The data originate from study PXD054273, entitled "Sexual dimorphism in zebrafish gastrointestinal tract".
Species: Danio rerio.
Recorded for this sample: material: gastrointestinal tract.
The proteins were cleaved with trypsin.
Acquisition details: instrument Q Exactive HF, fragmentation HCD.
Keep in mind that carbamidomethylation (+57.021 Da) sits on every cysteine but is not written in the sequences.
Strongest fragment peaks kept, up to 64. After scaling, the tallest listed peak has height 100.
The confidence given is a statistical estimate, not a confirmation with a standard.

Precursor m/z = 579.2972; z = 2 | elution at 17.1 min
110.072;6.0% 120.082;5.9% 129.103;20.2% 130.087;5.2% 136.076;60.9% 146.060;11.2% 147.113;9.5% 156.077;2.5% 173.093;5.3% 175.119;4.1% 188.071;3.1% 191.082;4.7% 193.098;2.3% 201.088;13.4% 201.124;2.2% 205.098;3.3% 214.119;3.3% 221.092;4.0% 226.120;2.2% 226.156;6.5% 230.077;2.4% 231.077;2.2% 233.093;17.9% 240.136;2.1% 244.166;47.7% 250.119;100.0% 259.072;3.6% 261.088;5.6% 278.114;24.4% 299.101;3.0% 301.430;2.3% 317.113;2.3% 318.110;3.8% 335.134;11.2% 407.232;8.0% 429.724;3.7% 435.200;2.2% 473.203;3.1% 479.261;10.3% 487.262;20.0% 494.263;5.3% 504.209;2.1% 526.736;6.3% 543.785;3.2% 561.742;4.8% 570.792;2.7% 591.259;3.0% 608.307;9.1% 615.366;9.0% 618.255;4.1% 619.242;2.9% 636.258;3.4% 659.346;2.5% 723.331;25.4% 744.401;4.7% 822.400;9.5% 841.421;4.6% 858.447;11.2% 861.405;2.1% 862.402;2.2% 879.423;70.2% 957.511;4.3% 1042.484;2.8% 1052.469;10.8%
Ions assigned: a2 at 173.093; y1 at 175.119; b2 at 201.088; y7++ at 429.724; y8++ at 479.261; y4 at 487.262; y9++ at 543.785; prec-NH3++ at 570.792; y5 at 615.366; y6 at 744.401; y7-NH3 at 841.421; y7 at 858.447; y8 at 957.511
Proposed peptide: AEVNEKPNTR, probable, 90%
PTMs: none | Monoisotopic mass: 1156.5836 Da | Intensity explained: 15% | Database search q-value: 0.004 | Source protein: Regucalcin (rgn, Q6TLF6) | Position in protein: 91-100 | Species: Danio rerio | Measured neutral mass: 1156.580 Da | Specificity: one end was not made by the enzyme | Residues whose order the peaks leave open: P7-T9